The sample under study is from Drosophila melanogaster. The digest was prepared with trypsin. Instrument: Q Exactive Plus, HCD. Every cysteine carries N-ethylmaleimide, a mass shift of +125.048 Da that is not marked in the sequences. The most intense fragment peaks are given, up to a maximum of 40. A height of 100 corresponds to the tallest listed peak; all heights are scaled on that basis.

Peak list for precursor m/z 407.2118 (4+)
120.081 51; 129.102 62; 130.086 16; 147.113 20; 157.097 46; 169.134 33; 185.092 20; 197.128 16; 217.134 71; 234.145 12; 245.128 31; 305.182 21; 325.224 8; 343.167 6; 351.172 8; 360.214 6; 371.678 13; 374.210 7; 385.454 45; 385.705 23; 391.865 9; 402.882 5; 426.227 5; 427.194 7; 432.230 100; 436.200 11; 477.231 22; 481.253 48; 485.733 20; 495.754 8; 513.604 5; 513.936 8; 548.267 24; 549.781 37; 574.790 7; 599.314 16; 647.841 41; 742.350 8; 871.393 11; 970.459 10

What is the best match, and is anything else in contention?
- SPFPVKVEGHAGDASK, 0.99

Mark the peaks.
120.081: immonium F, 129.102: y1-H2O, 130.086: y1-NH3, 147.113: y1, 157.097: a2, 169.134: internal PV-CO, 185.092: b2, 197.128: internal PV, 217.134: internal PF-CO, 234.145: y2, 245.128: internal PF, 305.182: y3, 325.224: internal PVK, 343.167: y7^2, 371.678: y8^2, 385.454: y15^4, 385.705: y15^4 iso1, 402.882: b12^3, 427.194: y9-H2O^2, 432.230: y13^3, 436.200: y9^2, 477.231: y5, 481.253: y14^3, 485.733: y10^2, 513.604: y15^3, 513.936: y15^3 iso1, 548.267: y6, 549.781: y11^2, 599.314: y12^2, 647.841: y13^2, 742.350: y8, 871.393: y9, 970.459: y10